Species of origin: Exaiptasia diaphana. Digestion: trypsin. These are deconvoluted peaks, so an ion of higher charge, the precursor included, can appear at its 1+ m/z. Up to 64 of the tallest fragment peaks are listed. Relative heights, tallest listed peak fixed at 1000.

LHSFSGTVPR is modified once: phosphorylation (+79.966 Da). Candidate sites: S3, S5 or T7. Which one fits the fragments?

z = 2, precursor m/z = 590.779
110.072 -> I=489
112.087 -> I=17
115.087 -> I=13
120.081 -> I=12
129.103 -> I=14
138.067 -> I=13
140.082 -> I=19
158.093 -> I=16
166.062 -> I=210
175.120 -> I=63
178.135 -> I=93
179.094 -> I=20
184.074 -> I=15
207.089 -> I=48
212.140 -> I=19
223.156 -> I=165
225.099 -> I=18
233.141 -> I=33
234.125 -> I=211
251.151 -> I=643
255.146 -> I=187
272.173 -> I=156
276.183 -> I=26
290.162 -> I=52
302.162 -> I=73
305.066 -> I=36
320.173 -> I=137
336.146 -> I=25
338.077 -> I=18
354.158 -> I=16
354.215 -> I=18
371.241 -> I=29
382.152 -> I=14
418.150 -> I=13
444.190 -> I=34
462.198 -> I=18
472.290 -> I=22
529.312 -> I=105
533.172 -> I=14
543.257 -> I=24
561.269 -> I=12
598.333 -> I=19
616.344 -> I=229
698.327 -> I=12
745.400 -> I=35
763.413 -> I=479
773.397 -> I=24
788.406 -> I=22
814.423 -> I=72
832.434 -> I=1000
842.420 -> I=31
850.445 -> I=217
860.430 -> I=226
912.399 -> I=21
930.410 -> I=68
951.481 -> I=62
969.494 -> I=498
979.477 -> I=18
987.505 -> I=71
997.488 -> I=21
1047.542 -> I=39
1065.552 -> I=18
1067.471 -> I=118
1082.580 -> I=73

Ion(s) b3 at 418.150, y6 at 616.344 and y7 at 763.413: match for S3, no match for S5. Fits S3, not T7: y5 at 529.312, y6 at 616.344 and y7 at 763.413. The modified site is S3, giving LHS(ph)FSGTVPR.

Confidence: 0.99
Explained peaks: 832.434 = y8-H3PO4, 251.151 = b2, 969.494 = y9-H3PO4, 110.072 = immonium H, 763.413 = y7, 616.344 = y6, 255.146 = y2-NH3, 223.156 = a2, 272.173 = y2, 320.173 = b3-H3PO4, 1067.471 = y9, 529.312 = y5, 930.410 = y8, 175.120 = y1, 305.066 = internal HS(ph), 745.400 = y7-H2O, 233.141 = b2-H2O, 371.241 = y3, 472.290 = y4, 912.399 = y8-H2O, 598.333 = y6-H2O, 354.215 = y3-NH3, 112.087 = immonium R-NH3, 158.093 = y1-NH3, 418.150 = b3, 120.081 = immonium F